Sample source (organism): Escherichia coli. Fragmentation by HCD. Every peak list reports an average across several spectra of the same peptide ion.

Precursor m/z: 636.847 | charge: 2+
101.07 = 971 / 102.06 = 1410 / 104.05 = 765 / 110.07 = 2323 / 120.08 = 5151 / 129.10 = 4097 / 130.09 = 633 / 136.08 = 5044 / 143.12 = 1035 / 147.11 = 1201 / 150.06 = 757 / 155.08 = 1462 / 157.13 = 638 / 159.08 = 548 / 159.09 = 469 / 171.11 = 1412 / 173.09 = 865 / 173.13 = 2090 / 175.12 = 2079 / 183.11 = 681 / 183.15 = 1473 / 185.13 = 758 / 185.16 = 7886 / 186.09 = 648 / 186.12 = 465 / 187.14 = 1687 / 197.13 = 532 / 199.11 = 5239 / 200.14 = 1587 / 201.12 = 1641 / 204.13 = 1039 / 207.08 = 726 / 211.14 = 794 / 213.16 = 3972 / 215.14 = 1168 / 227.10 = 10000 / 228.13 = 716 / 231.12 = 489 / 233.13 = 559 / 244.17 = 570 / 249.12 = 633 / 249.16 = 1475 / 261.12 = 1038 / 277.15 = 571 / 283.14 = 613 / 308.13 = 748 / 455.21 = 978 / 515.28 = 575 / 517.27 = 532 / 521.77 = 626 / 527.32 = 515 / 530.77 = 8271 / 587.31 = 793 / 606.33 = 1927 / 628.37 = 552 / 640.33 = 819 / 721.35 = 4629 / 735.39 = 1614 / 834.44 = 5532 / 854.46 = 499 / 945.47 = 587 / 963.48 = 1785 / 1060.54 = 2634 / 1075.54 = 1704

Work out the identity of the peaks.
- y1 +M, 150.06
- y2 +G, 207.08
- y3 +T, 308.13
- y6 +GKL, 606.33
- y7 +N(+0.98), 721.35
- y8 +L, 834.44
- y9 +E, 963.48
- y10 +P, 1060.54
- y10^2+, 530.77
- y11^2+ +L, 587.31
- b2 +VL, 213.16
- y9-18, 945.47
- y10-18^2+, 521.77
- a2, 185.16
- int PELN(+0.98), 455.21
- int PELN(+0.98)GK, 640.33
- imm(E), 102.06
- imm(M), 104.05

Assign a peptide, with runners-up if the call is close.
1. VLPELN(+0.98)GKLTGM	99%

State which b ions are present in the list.
b2.